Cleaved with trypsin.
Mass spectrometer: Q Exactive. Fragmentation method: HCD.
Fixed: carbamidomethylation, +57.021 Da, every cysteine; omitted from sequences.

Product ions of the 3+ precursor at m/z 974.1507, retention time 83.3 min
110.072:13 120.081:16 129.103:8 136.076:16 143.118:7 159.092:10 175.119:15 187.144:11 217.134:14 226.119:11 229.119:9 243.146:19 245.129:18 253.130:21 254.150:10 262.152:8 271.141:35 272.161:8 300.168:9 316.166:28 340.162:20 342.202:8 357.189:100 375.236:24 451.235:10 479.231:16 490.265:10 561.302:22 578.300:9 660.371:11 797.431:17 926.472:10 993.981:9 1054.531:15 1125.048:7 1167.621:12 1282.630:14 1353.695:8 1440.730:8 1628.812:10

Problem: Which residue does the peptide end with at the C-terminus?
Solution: R (arginine).

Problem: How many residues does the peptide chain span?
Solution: It contains 25 residues.

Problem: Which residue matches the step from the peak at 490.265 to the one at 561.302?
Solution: That is a gap of 71.037, so it matches alanine (A) (residue mass 71.037).

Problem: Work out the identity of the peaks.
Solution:
* 175.119 = y1 +R
* 262.152 = y2 +S
* 375.236 = y3 +L
* 490.265 = y4 +D
* 561.302 = y5 +A
* 660.371 = y6 +V
* 797.431 = y7 +H
* 926.472 = y8 +E
* 1054.531 = y9 +Q
* 1167.621 = y10 +L
* 1353.695 = y11 +W
* 1440.730 = y12 +S
* 1628.812 = y14 +ST
* 993.981 = y18 2+
* 1125.048 = y20 2+ +YV
* 1282.630 = y23 2+ +PFA
* 357.189 = b2 +NK[GG]
* 340.162 = b2-NH3
* 217.134 = internal-PF-CO
* 229.119 = internal-DL
* 245.129 = internal-PF
* 316.166 = internal-PFA
* 479.231 = internal-PFAY
* 578.300 = internal-PFAYV
* 110.072 = Imm-H
* 120.081 = Imm-F
* 136.076 = Imm-Y
* 159.092 = Imm-W

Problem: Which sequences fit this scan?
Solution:
1. NK[GG]PFAYVSEAASTSWLQEHVADLSR, confident, 99%

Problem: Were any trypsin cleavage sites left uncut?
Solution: None present.

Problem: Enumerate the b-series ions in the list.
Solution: b2.

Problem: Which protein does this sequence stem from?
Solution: Zinc transporter 6 (SLC30A6, Q6NXT4), residues 157 to 181.

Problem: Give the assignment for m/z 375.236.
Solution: Identity of m/z 375.236: y3 - the last 3 residues (LSR), charge 1+.